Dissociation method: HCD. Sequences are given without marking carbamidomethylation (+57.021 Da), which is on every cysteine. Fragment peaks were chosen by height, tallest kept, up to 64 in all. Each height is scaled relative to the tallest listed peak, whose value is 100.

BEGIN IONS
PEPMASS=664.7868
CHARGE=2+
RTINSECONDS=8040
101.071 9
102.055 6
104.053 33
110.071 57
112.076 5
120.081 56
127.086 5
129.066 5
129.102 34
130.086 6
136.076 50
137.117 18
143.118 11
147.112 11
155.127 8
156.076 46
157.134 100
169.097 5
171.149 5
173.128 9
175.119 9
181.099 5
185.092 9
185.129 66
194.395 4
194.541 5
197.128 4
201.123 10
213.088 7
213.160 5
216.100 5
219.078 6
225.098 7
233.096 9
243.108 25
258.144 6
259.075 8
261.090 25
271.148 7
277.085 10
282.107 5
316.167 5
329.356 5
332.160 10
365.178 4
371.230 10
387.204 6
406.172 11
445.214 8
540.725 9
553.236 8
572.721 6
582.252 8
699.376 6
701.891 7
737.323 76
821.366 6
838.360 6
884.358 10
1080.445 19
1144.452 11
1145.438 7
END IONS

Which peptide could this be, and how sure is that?
1. AIMEM(+15.99)PSFYSH: near certain, 99%

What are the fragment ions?
156.076 y1, 243.108 y2, 406.172 y3, 553.236 y4, 737.323 y6, 884.358 y7, 1144.452 y9, 572.721 y9++, 185.129 b2, 316.167 b3, 445.214 b4, 225.098 y2-H2O, 1080.445 y9-CH4SO, 540.725 y9-CH4SO++, 157.134 a2, 185.092 internal PS, 233.096 internal ME-CO, 259.075 internal EM(+15.99)-H2O, 261.090 internal ME, 277.085 internal EM(+15.99), 332.160 internal PSF, 582.252 internal PSFYS, 102.055 imm E, 104.053 imm M, 110.071 imm H, 120.081 imm F, 136.076 imm Y

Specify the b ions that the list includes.
b2, b3 and b4.

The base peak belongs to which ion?
The m/z 157.134 peak is a2, meaning the first 2 residues (AI), charge 1+, minus CO.